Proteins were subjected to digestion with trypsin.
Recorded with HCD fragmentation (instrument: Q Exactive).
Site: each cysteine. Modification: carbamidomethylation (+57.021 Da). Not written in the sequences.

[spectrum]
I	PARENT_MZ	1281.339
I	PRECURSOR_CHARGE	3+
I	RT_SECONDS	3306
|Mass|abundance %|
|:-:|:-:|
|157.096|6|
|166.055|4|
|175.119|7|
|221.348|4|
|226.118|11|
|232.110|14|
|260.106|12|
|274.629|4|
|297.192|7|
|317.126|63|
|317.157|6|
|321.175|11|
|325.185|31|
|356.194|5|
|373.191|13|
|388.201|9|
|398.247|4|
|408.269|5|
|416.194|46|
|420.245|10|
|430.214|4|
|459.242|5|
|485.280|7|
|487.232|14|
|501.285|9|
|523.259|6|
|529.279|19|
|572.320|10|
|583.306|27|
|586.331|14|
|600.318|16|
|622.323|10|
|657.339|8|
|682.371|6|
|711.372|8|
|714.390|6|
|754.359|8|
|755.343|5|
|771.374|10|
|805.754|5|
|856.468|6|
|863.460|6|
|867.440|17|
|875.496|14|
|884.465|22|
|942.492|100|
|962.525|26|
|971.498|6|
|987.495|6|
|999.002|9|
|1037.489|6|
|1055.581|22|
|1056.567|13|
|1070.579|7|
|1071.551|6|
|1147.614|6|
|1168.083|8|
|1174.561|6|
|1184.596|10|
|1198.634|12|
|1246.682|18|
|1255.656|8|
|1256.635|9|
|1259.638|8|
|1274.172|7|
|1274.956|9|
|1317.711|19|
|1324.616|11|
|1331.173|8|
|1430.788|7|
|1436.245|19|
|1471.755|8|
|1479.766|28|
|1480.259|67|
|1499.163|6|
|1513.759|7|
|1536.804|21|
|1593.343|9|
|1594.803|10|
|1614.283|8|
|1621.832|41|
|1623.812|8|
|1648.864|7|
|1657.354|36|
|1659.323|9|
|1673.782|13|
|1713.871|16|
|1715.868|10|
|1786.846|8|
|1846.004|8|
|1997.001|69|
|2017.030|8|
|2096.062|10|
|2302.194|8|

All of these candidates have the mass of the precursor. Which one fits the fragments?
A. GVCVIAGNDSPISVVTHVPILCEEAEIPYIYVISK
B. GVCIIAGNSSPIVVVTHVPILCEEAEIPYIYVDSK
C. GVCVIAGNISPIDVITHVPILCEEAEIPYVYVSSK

C
The b and y ion matches total 11 for A, 4 for B and 31 for C.

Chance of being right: 0.90
Peak annotations:
y3+ 321.175
y4+ 420.245
y5+ 583.306
y6+ 682.371
y8+ 942.492
y9+ 1055.581
y10+ 1184.596
y11+ 1255.656
y13+ 1513.759
y14+ 1673.782
y15+ 1786.846
y17+ 1997.001
y17++ 999.002
y18+ 2096.062
y23++ 1331.173
y25++ 1436.245
y26++ 1479.766
y28++ 1593.343
y29++ 1621.832
y30++ 1657.354
y31++ 1713.871
b2+ 157.096
b3+ 317.126
b4+ 416.194
b5+ 529.279
b6+ 600.318
b7+ 657.339
b8+ 771.374
b9+ 884.465
b10+ 971.498
b18+ 1846.004
y30-NH3++ 1648.864
b8-NH3+ 754.359
b9-NH3+ 867.440
a4+ 388.201
a5+ 501.285
a6+ 572.320
a9+ 856.468
VC-CO internal 232.110
VC internal 260.106
IAGN internal 356.194
CVI internal 373.191
PYVYV internal 622.323
y26++ 13C 1480.259